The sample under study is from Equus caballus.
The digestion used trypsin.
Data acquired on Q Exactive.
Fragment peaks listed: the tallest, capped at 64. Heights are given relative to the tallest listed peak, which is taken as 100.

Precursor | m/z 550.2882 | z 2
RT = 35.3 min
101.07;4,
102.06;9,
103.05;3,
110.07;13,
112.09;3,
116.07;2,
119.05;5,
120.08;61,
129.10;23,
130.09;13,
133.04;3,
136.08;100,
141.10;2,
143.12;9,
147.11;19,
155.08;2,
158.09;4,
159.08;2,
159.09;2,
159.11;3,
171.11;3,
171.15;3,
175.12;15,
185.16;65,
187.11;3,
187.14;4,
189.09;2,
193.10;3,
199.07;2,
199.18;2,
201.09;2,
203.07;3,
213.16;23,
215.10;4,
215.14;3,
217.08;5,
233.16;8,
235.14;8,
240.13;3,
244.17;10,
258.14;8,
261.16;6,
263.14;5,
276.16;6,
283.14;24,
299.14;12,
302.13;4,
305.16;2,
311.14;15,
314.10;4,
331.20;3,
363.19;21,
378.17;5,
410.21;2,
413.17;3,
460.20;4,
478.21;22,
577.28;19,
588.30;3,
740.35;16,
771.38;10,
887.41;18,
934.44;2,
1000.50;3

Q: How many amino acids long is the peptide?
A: The peptide has 9 residues.

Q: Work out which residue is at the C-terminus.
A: Lysine, symbol K.

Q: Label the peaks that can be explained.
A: 147.11: y1, 276.16: y2, 363.19: y3, 478.21: y4, 577.28: y5, 740.35: y6, 887.41: y7, 1000.50: y8, 213.16: b2, 129.10: y1-H2O, 130.09: y1-NH3, 258.14: y2-H2O, 460.20: y4-H2O, 185.16: a2, 187.11: VD-CO internal, 189.09: SE-CO internal, 199.07: SE-H2O internal, 203.07: DS internal, 215.10: VD internal, 217.08: SE internal, 233.16: LF-CO internal, 235.14: YV-CO internal, 261.16: LF internal, 263.14: YV internal, 283.14: FY-CO internal, 302.13: VDS internal, 311.14: FY internal, 378.17: YVD internal, 410.21: FYV internal, 102.06: imm E, 120.08: imm F, 136.08: imm Y

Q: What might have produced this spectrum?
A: {"VLFYVDSEK": 0.99}

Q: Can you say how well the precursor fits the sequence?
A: Error in ppm: +1.9 (calculated m/z 550.2871).

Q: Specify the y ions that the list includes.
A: y1, y2, y3, y4, y5, y6, y7 and y8.